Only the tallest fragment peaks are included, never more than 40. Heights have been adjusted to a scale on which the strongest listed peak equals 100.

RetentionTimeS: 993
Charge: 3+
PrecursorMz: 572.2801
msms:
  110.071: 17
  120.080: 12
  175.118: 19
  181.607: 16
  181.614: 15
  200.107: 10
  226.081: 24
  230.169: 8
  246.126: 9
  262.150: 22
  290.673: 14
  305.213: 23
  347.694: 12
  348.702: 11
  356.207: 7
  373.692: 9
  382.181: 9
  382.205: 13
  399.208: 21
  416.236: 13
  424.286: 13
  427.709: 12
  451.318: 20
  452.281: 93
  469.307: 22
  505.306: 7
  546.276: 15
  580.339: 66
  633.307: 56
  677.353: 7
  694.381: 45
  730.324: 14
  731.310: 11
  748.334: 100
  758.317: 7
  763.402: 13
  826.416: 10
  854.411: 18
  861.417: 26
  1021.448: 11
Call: (+304.21)-FQNC(+57.02)IDSFHSR [99%]
Theoretical neutral mass: 1713.8218 Da
Error: -1.9 ppm
Matched intensity: 73%
Cleavages seen: 10 of 10
From protein: Chromodomain-helicase-DNA-binding protein 2 (CHD2, O14647)
Observed mass: 1713.818 Da
Residues the ladder does not order: none
Annotated peaks: imm. H at 110.071 | imm. F at 120.080 | y(1) at 175.118 | y(3)++ at 200.107 | y(2) at 262.150 | tag ion at 305.213 | y(3)-NH3 at 382.181 | y(3) at 399.208 | a(1) at 424.286 | b(1) at 452.281 | y(4) at 546.276 | b(2) at 580.339 | y(5) at 633.307 | b(3)-NH3 at 677.353 | b(3) at 694.381 | y(6)-H2O at 730.324 | y(6)-NH3 at 731.310 | y(6) at 748.334 | a(4) at 826.416 | b(4) at 854.411 | y(7) at 861.417 | y(8) at 1021.448

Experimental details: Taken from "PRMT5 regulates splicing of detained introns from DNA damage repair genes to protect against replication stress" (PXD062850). Sample organism: Homo sapiens. Sample conditions: material: Merkel cell carcinoma cells. Digestion protease: trypsin. Instrument = Orbitrap Eclipse; fragmentation = HCD.